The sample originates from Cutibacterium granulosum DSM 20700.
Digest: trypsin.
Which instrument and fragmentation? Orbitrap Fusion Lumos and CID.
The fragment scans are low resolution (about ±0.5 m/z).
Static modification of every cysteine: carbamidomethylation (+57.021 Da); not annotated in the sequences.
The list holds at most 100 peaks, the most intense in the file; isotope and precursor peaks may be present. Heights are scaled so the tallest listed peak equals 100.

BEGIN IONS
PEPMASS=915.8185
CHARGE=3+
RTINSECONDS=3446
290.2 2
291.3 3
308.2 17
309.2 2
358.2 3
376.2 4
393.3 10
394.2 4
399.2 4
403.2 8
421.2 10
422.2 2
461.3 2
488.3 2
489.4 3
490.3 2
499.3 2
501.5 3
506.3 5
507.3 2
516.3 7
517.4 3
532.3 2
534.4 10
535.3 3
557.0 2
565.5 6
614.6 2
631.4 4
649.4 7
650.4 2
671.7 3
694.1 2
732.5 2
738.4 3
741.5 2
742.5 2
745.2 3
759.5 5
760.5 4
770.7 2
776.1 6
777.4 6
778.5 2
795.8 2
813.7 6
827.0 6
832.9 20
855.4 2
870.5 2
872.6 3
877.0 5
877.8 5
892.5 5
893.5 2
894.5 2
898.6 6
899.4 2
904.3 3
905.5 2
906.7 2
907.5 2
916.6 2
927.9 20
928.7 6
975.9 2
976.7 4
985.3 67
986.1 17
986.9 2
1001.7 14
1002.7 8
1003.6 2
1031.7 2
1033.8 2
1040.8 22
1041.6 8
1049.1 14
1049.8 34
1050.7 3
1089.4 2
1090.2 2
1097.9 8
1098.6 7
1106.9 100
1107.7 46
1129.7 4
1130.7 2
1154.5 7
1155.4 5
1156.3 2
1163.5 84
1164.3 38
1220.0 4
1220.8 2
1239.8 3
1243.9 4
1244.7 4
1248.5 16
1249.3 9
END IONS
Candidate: SYGLLDQN(+0.98)TYTFLVKPTANKTEIK
Confidence: 0.85
Lower-ranked matches: SYGLLDQ(+0.98)NTYTFLVKPTANKTEIK 0.10
Modifications: deamidation on N8
Formula: C125H197N29O40
Error: +2.3 ppm
Protein match: Large ribosomal subunit protein uL23 (rplW, U1ETM8)
Position in protein: 22-45
Taxon: Cutibacterium granulosum
Peak labels under the best match: 732.5 (y6); 1001.7 (y9); 1129.7 (y10); 745.2 (y13++); 877.0 (y15++); 927.9 (y16++); 985.3 (y17++); 1049.1 (y18++); 1106.9 (y19++); 1163.5 (y20++); 1248.5 (y22++); 832.9 (y22+++); 308.2 (b3); 421.2 (b4); 534.4 (b5); 649.4 (b6); 777.4 (b7); 892.5 (b8); 1097.9 (y19-H2O++); 516.3 (b5-H2O); 631.4 (b6-H2O); 393.3 (a4); 422.2 (b4 iso1); 517.4 (b5-H2O iso1); 535.3 (b5 iso1); 650.4 (b6 iso1); 778.5 (b7 iso1); 893.5 (b8 iso1); 1002.7 (y9 iso1); 1130.7 (y10 iso1)